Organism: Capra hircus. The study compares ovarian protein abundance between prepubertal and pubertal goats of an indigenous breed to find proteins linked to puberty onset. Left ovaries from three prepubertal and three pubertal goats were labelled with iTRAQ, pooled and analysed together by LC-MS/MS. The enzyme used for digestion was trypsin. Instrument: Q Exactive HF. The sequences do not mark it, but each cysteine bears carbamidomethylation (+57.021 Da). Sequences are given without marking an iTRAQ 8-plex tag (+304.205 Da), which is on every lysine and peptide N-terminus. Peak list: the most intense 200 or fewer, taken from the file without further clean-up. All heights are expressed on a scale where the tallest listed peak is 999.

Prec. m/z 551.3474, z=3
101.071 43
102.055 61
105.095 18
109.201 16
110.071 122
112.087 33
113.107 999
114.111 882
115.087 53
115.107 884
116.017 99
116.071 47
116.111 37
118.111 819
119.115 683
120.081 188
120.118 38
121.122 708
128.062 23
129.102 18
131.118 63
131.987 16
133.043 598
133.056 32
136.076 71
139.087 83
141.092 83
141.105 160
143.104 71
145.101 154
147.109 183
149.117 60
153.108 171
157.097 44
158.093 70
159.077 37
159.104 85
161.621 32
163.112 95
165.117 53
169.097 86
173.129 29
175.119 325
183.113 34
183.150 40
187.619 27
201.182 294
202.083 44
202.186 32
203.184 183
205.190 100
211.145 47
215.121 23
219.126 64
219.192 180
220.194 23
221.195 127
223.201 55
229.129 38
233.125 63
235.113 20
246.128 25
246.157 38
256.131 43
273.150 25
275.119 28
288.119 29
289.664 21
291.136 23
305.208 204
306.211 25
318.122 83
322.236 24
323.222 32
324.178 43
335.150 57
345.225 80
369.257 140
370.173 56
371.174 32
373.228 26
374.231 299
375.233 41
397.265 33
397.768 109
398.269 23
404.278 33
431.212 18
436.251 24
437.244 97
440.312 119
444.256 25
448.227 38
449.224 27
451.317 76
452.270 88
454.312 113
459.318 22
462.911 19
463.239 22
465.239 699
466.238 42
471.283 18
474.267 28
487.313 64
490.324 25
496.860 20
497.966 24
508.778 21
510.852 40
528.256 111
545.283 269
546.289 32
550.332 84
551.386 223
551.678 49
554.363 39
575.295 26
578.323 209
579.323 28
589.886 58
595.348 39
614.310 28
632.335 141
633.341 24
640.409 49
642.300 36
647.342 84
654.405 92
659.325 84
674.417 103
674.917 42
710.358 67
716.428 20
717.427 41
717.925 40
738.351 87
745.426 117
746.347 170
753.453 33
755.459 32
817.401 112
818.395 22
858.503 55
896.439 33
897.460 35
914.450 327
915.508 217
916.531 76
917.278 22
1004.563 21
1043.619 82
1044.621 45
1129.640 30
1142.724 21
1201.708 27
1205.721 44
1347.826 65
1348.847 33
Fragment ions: 175.119 -> y1 | 246.157 -> y2 | 345.225 -> y3 | 474.267 -> y4 | 273.150 -> y5^2+ | 632.335 -> y6 | 745.426 -> y7 | 858.503 -> y8 | 915.508 -> y9 | 369.257 -> b1^2+ | 397.768 -> b2^2+ | 454.312 -> b3^2+ | 510.852 -> b4^2+ | 554.363 -> b5^2+ | 589.886 -> b6^2+ | 654.405 -> b7^2+ | 158.093 -> y1-17 | 229.129 -> y2-17 | 102.055 -> immonium E | 112.087 -> immonium R-17 | 113.107 -> reporter | 114.111 -> reporter | 115.107 -> reporter | 116.111 -> reporter | 118.111 -> reporter | 119.115 -> reporter | 120.118 -> reporter | 121.122 -> reporter | 398.269 -> b2^2+ M+1 | 633.341 -> y6 M+1
Top hit: KGLLSAEVAR
Certainty: 0.99
PTMs: only the fixed ones; Formula: C59[13C]14H130N20[15N]2O20; Calculated mass: 1651.0242 Da; Precursor error: -2.3 ppm; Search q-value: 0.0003; Neutral mass: 1651.020 Da; Residues the ladder does not order: none
Probable second peptide in the scan: CLCPASNPLCR, 3+, precursor 551.27. Ions: 335.150 -> y2 | 545.283 -> y4 | 578.323 -> b2 | 659.325 -> y5 | 738.351 -> b3 | 817.401 -> y7 | 914.450 -> y8